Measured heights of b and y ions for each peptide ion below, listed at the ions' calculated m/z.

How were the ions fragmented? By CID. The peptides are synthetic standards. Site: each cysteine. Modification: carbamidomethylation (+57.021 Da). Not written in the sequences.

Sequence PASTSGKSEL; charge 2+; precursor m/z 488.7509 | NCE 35
169.097	130	b2+
256.129	90	b3+
261.145	100	y2+
315.166	30	b7++
348.177	80	y3+
357.177	120	b4+
358.682	50	b8++
361.190	20	y7++
423.204	959	b9++
440.225	70	y9++
444.209	60	b5+
476.271	50	y4+
501.230	10	b6+
533.293	20	y5+
620.325	210	y6+
629.325	140	b7+
716.357	450	b8+
721.373	70	y7+
808.405	270	y8+
845.400	999	b9+
879.442	70	y9+

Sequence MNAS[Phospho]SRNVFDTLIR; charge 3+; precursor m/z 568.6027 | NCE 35
175.119	30	y1+
201.147	40	y3++
246.091	190	b2+
251.671	10	y4++
288.203	100	y2+
317.128	70	b3+
364.133	50	b6++
382.719	40	y6++
401.287	110	y3+
421.155	500	b7++
432.253	40	y7++
470.689	300	b8++
484.126	40	b4+
489.274	50	y8++
502.335	380	y4+
544.223	240	b9++
601.737	80	b10++
610.841	190	y10++
617.362	689	y5+
652.260	30	b11++
694.340	240	y11++
708.802	50	b12++
727.259	40	b6+
729.859	470	y12++
764.430	999	y6+
765.345	380	b13++
786.880	579	y13++
841.302	30	b7+
863.499	60	y7+
940.371	80	b8+
977.541	40	y8+

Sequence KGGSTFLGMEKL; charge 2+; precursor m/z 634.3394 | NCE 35
243.145	20	b3+
260.197	100	y2+
330.177	10	b4+
374.703	20	b8++
389.239	70	y3+
419.231	10	y7++
431.225	50	b5+
504.745	10	b10++
513.270	50	y9++
520.280	80	y4+
541.781	40	y10++
568.792	160	b11++
570.292	70	y11++
577.301	539	y5+
578.293	999	b6+
690.385	110	y6+
691.377	320	b7+
748.399	130	b8+
837.454	70	y7+
879.439	380	b9+
938.502	40	y8+
1008.482	939	b10+
1025.534	40	y9+
1082.555	50	y10+
1136.577	50	b11+
1139.577	390	y11+

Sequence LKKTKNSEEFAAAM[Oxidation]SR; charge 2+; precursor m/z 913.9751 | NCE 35
370.281	80	b3+
409.186	50	y3+
471.329	80	b4+
480.223	80	y4+
551.261	90	y5+
599.424	150	b5+
622.298	110	y6+
678.814	50	y12++
709.886	10	b13++
713.467	50	b6+
729.338	90	y13++
769.366	210	y7+
783.403	30	b14++
793.386	999	y14++
800.499	70	b7+
826.919	10	b15++
857.433	120	y15++
898.409	180	y8+
929.541	110	b8+
1027.451	120	y9+
1058.584	200	b9+
1114.483	310	y10+
1205.652	130	b10+
1228.526	649	y11+
1276.690	130	b11+
1347.727	140	b12+
1356.621	240	y12+
1418.764	80	b13+
1457.669	340	y13+
1585.764	50	y14+
1652.831	10	b15+